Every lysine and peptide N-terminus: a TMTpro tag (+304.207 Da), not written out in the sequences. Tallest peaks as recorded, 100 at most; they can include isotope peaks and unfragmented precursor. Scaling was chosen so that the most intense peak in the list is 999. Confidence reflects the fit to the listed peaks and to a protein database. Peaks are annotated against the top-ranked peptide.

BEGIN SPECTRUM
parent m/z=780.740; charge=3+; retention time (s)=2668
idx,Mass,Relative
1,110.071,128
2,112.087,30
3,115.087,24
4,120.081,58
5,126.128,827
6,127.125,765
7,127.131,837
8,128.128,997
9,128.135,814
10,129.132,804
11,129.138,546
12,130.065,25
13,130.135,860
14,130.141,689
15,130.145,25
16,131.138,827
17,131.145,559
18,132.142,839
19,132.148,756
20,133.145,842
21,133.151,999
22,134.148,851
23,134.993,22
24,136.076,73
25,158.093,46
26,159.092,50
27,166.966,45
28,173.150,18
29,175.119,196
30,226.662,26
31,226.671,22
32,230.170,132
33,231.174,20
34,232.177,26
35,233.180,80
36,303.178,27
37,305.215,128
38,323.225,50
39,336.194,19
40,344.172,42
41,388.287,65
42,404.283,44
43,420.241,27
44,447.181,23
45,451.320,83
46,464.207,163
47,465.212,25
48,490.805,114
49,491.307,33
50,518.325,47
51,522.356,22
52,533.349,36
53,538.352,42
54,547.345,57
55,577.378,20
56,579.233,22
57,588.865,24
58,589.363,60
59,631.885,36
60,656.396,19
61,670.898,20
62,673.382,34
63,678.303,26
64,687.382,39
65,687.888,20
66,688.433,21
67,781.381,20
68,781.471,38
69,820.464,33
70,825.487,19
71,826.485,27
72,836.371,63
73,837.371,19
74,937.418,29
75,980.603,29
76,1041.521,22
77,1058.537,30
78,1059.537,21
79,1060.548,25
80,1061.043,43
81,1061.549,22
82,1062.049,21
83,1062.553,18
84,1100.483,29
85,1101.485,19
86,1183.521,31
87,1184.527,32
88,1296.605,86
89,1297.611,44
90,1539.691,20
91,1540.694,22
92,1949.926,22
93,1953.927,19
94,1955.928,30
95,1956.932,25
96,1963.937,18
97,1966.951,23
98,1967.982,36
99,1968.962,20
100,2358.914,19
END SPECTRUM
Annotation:
m/z 175.119: y1 +R
m/z 464.207: y3 +CW
m/z 579.233: y4 +D
m/z 678.303: y5 +V
m/z 836.371: y7 +GT
m/z 937.418: y8 +T
m/z 1100.483: y9 +Y
m/z 980.603: b4
m/z 490.805: b4^2+
m/z 547.345: b5^2+ +I
m/z 158.093: y1-17
m/z 344.172: y2-17
m/z 447.181: y3-17
m/z 1183.521: y10-64
m/z 1296.605: y11-64
m/z 1539.691: y14-64
m/z 112.087: immonium R-17
m/z 136.076: immonium Y
m/z 159.092: immonium W
m/z 305.215: cleaved tag
m/z 126.128: reporter ion
m/z 127.125: reporter ion
m/z 127.131: reporter ion
m/z 128.128: reporter ion
m/z 128.135: reporter ion
m/z 129.132: reporter ion
m/z 129.138: reporter ion
m/z 130.135: reporter ion
m/z 130.141: reporter ion
m/z 130.145: reporter ion
m/z 131.138: reporter ion
m/z 131.145: reporter ion
m/z 132.142: reporter ion
m/z 132.148: reporter ion
m/z 133.145: reporter ion
m/z 133.151: reporter ion
m/z 134.148: reporter ion
m/z 465.212: y3 isotope
m/z 491.307: b4^2+ isotope
m/z 837.371: y7 isotope
m/z 1101.485: y9 isotope
m/z 1184.527: y10-64 isotope
m/z 1297.611: y11-64 isotope
m/z 1540.694: y14-64 isotope
Peptide call: KGADIM[Oxidation]YTGTVDCWR [firm, 99%]
Modifications: oxidation on M6; Backbone bonds with an ion: 9 of 14

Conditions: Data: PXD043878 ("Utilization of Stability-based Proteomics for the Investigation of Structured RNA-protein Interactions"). In terms of species, the sample is from Homo sapiens. Recorded for this sample: strain: LNCaP; material: nuclear lysate. The proteins were cleaved with trypsin. Run on Orbitrap Exploris 480, fragmented with HCD.